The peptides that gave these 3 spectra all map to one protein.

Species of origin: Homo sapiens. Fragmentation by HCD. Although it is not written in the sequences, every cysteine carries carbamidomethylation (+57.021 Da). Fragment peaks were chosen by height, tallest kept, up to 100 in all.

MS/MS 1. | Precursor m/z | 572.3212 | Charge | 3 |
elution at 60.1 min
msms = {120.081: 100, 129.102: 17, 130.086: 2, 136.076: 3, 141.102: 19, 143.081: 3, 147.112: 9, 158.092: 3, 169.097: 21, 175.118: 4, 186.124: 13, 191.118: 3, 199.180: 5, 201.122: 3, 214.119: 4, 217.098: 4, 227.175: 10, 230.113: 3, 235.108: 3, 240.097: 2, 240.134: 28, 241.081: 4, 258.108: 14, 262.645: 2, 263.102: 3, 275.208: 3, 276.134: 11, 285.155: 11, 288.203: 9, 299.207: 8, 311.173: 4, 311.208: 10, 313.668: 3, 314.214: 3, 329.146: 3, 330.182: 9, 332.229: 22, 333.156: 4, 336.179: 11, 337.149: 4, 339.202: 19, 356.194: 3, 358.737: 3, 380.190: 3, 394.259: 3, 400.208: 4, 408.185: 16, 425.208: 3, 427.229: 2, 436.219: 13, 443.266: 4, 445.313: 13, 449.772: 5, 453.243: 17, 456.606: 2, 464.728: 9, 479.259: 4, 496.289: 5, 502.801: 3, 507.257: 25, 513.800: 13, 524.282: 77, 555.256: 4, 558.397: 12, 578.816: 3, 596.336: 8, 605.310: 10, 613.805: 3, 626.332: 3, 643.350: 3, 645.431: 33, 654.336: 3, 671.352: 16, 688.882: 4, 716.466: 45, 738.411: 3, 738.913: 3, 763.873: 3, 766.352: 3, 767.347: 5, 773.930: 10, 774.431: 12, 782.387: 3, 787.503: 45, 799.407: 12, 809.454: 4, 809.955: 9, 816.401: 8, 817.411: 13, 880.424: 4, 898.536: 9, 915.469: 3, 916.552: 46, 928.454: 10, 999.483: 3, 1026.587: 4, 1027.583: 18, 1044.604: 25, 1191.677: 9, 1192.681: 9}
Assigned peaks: 147.11 y1 +K; 275.21 y2 +K; 332.23 y3 +G; 445.31 y4 +L; 558.40 y5 +L; 645.43 y6 +S; 716.47 y7 +A; 358.74 y7++; 787.50 y8 +A; 394.26 y8++; 916.55 y9 +E; 1044.60 y10 +Q; 1191.68 y11 +F; 596.34 y11++; 688.88 y13++ +NA; 738.41 y14++ +V; 773.93 y15++ +A; 809.45 y16++ +A; 169.10 b2 +PA; 240.13 b3 +A; 339.20 b4 +V; 453.24 b5 +N; 524.28 b6 +A; 671.35 b7 +F; 799.41 b8 +Q; 928.45 b9 +E; 999.48 b10 +A; 129.10 y1-H2O; 130.09 y1-NH3; 314.21 y6-H2O++; 898.54 y9-H2O; 449.77 y9-H2O++; 1026.59 y10-H2O; 1027.58 y10-NH3; 513.80 y10-H2O++; 436.22 b5-NH3; 507.26 b6-NH3; 782.39 b8-NH3; 141.10 a2; 311.21 a4; 496.29 a6; 143.08 AA internal; 186.12 GK internal; 199.18 LL-CO internal; 201.12 SL internal; 214.12 VN internal; 227.18 LL internal; 230.11 AAS internal; 240.10 QE-H2O internal; 258.11 QE internal; 276.13 FQ internal; 285.16 AVN internal; 299.21 LGK internal; 329.15 QEA internal; 333.16 NAF internal; 356.19 AAVN internal; 120.08 imm(F); 738.91 y14++ isotope; 774.43 y15++ isotope; 1192.68 y11 isotope
Best hit: PAAVNAFQEAASLLGKK (secure)

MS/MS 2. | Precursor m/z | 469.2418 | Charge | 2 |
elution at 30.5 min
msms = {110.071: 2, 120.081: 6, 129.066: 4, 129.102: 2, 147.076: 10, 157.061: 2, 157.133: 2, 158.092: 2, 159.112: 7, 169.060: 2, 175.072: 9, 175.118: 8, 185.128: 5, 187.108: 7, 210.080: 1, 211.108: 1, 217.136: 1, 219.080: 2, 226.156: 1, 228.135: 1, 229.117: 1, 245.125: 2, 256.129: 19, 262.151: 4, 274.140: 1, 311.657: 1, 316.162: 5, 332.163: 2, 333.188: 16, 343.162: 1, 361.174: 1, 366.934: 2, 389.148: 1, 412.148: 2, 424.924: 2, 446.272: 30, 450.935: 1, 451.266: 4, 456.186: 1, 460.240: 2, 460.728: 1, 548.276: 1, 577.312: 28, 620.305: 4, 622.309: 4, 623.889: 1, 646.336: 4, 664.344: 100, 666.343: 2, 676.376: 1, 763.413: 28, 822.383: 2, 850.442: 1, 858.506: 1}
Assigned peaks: 175.12 y1 +R; 262.15 y2 +S; 333.19 y3 +A; 446.27 y4 +I; 577.31 y5 +M; 664.34 y6 +S; 763.41 y7 +V; 850.44 y8 +S; 175.07 b2 +SS; 274.14 b3 +V; 361.17 b4 +S; 158.09 y1-NH3; 245.13 y2-NH3; 316.16 y3-NH3; 646.34 y6-H2O; 157.06 b2-H2O; 256.13 b3-H2O; 343.16 b4-H2O; 147.08 a2; 460.24 p-H2O++; 460.73 p-NH3++; 157.13 IA-CO internal; 159.11 SV-CO internal; 185.13 IA internal; 187.11 SV internal; 219.08 SM internal; 332.16 SMI internal
Best hit: SSVSMIASR (secure)

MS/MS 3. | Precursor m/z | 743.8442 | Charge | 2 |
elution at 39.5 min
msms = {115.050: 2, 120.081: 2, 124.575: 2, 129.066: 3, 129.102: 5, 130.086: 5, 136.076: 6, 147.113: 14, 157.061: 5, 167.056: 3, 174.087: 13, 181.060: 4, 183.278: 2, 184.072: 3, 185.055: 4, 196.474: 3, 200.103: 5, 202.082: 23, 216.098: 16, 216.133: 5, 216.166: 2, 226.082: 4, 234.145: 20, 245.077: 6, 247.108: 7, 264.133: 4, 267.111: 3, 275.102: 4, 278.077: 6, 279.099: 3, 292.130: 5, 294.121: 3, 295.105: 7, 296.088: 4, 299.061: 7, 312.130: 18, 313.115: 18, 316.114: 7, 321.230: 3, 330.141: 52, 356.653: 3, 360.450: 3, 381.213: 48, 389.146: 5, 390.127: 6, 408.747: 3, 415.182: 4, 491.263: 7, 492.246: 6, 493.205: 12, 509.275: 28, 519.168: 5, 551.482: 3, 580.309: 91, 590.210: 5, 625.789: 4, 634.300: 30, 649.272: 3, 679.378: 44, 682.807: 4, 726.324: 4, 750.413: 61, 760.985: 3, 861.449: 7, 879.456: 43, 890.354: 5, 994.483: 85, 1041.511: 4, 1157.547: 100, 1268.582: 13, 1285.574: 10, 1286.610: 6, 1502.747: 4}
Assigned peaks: 147.11 y1 +K; 234.15 y2 +S; 381.21 y3 +F; 509.28 y4 +Q; 580.31 y5 +A; 679.38 y6 +V; 750.41 y7 +A; 879.46 y8 +E; 994.48 y9 +D; 1157.55 y10 +Y; 202.08 b2 +NS; 330.14 b3 +Q; 493.21 b4 +Y; 129.10 y1-H2O; 130.09 y1-NH3; 216.13 y2-H2O; 491.26 y4-H2O; 492.25 y4-NH3; 861.45 y8-H2O; 1268.58 y11-NH3; 634.30 y11-H2O++; 184.07 b2-H2O; 185.06 b2-NH3; 312.13 b3-H2O; 313.12 b3-NH3; 890.35 b8-NH3; 174.09 a2; 200.10 AQ internal; 216.10 SQ internal; 245.08 DE internal; 264.13 QY-CO internal; 279.10 YD internal; 292.13 QY internal; 316.11 DEA internal; 415.18 DEAV internal; 120.08 imm(F); 136.08 imm(Y)
Best hit: NSQYDEAVAQFSK (secure)

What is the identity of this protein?
Nuclear autoantigenic sperm protein (NASP, P49321).

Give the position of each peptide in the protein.
PAAVNAFQEAASLLGKK (60-76), NSQYDEAVAQFSK (597-609), SSVSMIASR (689-697).

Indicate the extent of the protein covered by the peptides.
In residues: 39 of 788, or 5%.